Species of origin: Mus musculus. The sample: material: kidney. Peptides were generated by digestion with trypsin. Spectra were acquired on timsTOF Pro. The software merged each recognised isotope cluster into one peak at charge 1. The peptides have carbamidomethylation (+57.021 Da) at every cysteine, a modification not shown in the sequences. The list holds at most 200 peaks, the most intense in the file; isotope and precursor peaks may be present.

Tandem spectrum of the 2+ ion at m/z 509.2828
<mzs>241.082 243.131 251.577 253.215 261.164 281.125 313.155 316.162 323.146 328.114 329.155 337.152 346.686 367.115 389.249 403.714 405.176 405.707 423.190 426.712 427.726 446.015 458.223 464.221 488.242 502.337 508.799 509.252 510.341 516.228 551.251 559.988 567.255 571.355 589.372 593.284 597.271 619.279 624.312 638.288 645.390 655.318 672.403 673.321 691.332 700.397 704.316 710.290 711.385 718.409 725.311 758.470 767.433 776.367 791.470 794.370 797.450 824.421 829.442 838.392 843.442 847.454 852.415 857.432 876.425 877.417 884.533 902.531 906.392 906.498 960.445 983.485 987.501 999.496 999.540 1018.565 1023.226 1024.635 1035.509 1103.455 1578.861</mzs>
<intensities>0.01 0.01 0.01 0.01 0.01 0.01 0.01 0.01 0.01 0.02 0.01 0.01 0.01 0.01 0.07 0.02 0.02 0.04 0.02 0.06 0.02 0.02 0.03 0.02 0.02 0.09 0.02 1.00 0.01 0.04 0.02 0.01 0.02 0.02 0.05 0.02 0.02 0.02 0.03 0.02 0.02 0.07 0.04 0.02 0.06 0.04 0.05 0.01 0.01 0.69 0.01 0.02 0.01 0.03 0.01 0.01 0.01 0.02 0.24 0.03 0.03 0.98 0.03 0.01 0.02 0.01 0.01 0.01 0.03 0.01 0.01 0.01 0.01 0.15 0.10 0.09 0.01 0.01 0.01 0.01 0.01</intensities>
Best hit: GIEESLK[hydroxyisobutyryl]R (confidence 0.90)
Modified residues: hydroxyisobutyrylation on K7
Chemical formula: C43H76N12O16
Matched intensity: 47%
Cleavages seen: 6 of 7
Source protein: Hydroxyacyl-coenzyme A dehydrogenase, mitochondrial (Hadh, Q61425)
Taxon: Mus musculus
Order taken from the database: G1-I2
Fragment annotation:
243.131  int IE
389.249  y(2)
502.337  y(3)
516.228  b(5)
571.355  y(4)-H2O
589.372  y(4)
700.397  y(5)-H2O
718.409  y(5)
829.442  y(6)-H2O
843.442  b(7)
847.454  y(6)